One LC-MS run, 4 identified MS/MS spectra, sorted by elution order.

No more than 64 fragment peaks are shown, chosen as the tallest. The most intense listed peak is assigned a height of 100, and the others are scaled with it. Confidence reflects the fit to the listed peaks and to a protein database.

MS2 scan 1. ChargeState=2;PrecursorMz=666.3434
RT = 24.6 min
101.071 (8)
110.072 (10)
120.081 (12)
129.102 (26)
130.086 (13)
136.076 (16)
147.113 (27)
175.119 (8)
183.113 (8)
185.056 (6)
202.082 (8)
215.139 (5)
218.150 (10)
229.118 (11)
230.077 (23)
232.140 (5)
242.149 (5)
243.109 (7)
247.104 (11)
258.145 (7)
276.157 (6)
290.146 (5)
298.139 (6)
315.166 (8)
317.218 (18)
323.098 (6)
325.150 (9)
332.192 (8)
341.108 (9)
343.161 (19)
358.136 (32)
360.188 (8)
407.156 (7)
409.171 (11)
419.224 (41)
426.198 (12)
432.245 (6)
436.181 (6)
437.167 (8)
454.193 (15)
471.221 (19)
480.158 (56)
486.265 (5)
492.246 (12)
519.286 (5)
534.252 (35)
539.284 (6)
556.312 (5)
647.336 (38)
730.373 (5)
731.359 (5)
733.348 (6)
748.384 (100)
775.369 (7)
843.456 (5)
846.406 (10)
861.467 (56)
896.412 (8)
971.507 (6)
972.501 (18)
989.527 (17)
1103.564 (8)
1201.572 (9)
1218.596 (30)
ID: IN[Deamidated]NQLTLDSNAK
Assignment confidence: 0.99
Modifications: deamidation on N2
Precursor mass error: -0.5 ppm
Share of listed intensity explained: 67%
Fragment ions: 101.07 [immonium Q], 129.10 [y(1)-H2O], 130.09 [y(1)-NH3], 147.11 [y(1)], 202.08 [internal-SN], 215.14 [internal-LT], 218.15 [y(2)], 229.12 [b(2)], 230.08 [internal-N[Deamidated]N], 242.15 [internal-QL], 243.11 [internal-NQ], 315.17 [a(3)], 325.15 [b(3)-H2O], 332.19 [y(3)], 343.16 [b(3)], 358.14 [internal-N[Deamidated]NQ], 419.22 [y(4)], 454.19 [b(4)-NH3], 471.22 [b(4)], 486.27 [y(9)-H2O^2], 534.25 [y(5)], 647.34 [y(6)], 730.37 [y(7)-H2O], 731.36 [y(7)-NH3], 748.38 [y(7)], 843.46 [y(8)-H2O], 861.47 [y(8)], 971.51 [y(9)-H2O], 972.50 [y(9)-NH3], 989.53 [y(9)], 1103.56 [y(10)], 1201.57 [y(11)-NH3], 1218.60 [y(11)]

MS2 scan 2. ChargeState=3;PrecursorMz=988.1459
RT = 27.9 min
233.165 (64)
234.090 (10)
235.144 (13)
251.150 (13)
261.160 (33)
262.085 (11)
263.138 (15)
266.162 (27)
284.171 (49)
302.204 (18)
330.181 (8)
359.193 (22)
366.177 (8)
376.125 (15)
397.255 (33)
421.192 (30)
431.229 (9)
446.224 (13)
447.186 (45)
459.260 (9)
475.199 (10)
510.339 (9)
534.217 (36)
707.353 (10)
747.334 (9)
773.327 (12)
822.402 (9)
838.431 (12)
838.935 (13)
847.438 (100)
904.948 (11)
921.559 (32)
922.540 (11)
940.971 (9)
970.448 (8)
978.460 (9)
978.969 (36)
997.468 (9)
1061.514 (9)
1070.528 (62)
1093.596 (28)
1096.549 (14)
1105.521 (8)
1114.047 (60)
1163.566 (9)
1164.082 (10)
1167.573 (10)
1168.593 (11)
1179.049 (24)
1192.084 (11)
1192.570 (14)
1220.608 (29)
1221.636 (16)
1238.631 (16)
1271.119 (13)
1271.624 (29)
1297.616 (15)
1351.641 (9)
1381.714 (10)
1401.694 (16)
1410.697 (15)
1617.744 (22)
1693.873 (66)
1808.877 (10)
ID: FLC[Carbamidomethyl]TGGVSPYADPNTC[Carbamidomethyl]KGDSGGPLIIHK via the M+1 peak
Assignment confidence: 0.99
Modifications: carbamidomethylation on C3 and carbamidomethylation on C16
Share of listed intensity explained: 64%
Fragment ions: 233.17 [a(2)], 234.09 [internal-C[Carbamidomethyl]T-CO], 251.15 [internal-IH], 261.16 [b(2)], 262.09 [internal-C[Carbamidomethyl]T], 266.16 [y(2)-H2O], 284.17 [y(2)], 376.13 [internal-NTC[Carbamidomethyl]], 397.26 [y(3)], 421.19 [b(3)], 447.19 [internal-PYAD], 510.34 [y(4)], 838.43 [y(16)-H2O^2], 838.94 [y(16)-NH3^2], 847.44 [y(16)^2], 904.95 [y(17)^2], 921.56 [y(9)], 1061.51 [y(20)-H2O^2], 1070.53 [y(20)^2], 1093.60 [y(11)], 1105.52 [y(21)-NH3^2], 1114.05 [y(21)^2], 1163.57 [y(22)^2], 1192.08 [y(23)^2], 1220.61 [y(24)^2], 1271.12 [y(25)^2], 1271.62 [y(25)^2 13C], 1381.71 [y(13)], 1693.87 [y(16)], 1808.88 [y(17)]

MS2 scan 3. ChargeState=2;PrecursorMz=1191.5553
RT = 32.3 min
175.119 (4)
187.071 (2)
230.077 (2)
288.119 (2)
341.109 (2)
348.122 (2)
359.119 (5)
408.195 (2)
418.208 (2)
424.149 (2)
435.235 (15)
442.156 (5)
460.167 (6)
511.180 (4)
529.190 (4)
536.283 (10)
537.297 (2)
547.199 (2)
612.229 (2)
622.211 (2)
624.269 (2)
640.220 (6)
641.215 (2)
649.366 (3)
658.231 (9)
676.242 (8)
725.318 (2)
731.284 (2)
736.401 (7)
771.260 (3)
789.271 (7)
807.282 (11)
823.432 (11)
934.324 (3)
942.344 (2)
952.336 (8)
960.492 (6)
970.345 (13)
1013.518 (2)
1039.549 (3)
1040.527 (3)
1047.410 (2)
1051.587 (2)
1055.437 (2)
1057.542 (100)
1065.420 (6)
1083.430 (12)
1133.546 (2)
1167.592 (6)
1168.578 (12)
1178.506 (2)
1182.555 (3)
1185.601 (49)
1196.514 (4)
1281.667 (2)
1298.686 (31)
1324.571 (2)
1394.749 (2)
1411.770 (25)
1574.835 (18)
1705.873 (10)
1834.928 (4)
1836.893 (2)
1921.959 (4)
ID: N[Deamidated]GGETSEMYLIQPHSSITPYR via the M+1 peak
Assignment confidence: 0.90
Modifications: deamidation on N1
Share of listed intensity explained: 90%
Fragment ions: 175.12 [y(1)], 187.07 [internal-GE], 230.08 [b(3)], 288.12 [internal-GET], 341.11 [b(4)-H2O], 348.12 [internal-SEM], 359.12 [b(4)], 408.20 [internal-MYL], 418.21 [y(3)-NH3], 435.24 [y(3)], 442.16 [b(5)-H2O], 460.17 [b(5)], 529.19 [b(6)-H2O], 536.28 [y(4)], 547.20 [b(6)], 649.37 [y(5)], 658.23 [b(7)-H2O], 676.24 [b(7)], 736.40 [y(6)], 789.27 [b(8)-H2O], 807.28 [b(8)], 823.43 [y(7)], 952.34 [b(9)-H2O], 960.49 [y(8)], 970.35 [b(9)], 1055.44 [a(10)], 1057.54 [y(9)], 1065.42 [b(10)-H2O], 1083.43 [b(10)], 1133.55 [y(20)^2], 1167.59 [y(10)-H2O], 1168.58 [y(10)-NH3], 1178.51 [b(11)-H2O], 1182.56 [p-NH3^2], 1185.60 [y(10)], 1196.51 [b(11)], 1281.67 [y(11)-NH3], 1298.69 [y(11)], 1324.57 [b(12)], 1394.75 [y(12)-NH3], 1411.77 [y(12)], 1574.84 [y(13)], 1705.87 [y(14)], 1834.93 [y(15)], 1921.96 [y(16)]

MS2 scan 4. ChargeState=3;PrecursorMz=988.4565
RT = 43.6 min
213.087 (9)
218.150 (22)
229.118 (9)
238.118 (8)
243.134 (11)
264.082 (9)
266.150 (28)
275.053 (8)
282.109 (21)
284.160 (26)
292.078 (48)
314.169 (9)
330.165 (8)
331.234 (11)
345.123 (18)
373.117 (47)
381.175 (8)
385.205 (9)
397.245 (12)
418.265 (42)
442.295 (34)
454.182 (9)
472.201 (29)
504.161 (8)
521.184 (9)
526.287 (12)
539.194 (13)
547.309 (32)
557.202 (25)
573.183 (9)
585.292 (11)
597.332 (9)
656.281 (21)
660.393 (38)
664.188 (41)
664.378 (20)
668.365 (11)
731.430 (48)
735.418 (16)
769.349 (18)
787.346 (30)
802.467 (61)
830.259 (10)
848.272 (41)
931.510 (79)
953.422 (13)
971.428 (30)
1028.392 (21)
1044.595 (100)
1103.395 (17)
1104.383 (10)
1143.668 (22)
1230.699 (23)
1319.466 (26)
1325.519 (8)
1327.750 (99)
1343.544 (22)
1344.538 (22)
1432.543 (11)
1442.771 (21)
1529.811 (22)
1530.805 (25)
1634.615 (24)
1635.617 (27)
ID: MC[Carbamidomethyl]PDC[Carbamidomethyl]PSPSATDLSDPSVLEAALESLAK via the M+2 peak
Assignment confidence: 0.99
Modifications: carbamidomethylation on C2 and carbamidomethylation on C5
Share of listed intensity explained: 77%
Fragment ions: 213.09 [internal-PD], 218.15 [y(2)], 229.12 [internal-DL], 243.13 [internal-LE], 264.08 [a(2)], 266.15 [internal-PSV-H2O], 284.16 [internal-PSV], 292.08 [b(2)], 314.17 [internal-LEA], 330.17 [internal-TDL], 331.23 [y(3)], 345.12 [internal-C[Carbamidomethyl]PS], 373.12 [internal-C[Carbamidomethyl]PD], 385.21 [internal-LEAA], 397.25 [internal-PSVL], 418.27 [y(4)], 472.20 [internal-PSATD], 504.16 [b(4)], 526.29 [internal-PSVLE], 547.31 [y(5)], 557.20 [internal-PDC[Carbamidomethyl]PS], 585.29 [internal-PSATDL], 660.39 [y(6)], 664.19 [b(5)], 664.38 [y(13)^2], 731.43 [y(7)], 802.47 [y(8)], 830.26 [b(7)-H2O], 848.27 [b(7)], 931.51 [y(9)], 1044.60 [y(10)], 1103.40 [b(10)], 1143.67 [y(11)], 1230.70 [y(12)], 1319.47 [b(12)], 1327.75 [y(13)], 1432.54 [b(13)], 1442.77 [y(14)], 1529.81 [y(15)], 1530.81 [y(15) 13C], 1634.62 [b(15)], 1635.62 [b(15) 13C]

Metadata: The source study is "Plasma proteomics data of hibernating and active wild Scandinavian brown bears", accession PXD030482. Material from Ursus arctos arctos was analysed. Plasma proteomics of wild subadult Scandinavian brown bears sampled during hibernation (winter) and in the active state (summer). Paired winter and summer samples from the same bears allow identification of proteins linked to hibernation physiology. The proteins were cleaved with trypsin. Peptides were fragmented with HCD and the spectra were recorded on Q Exactive HF.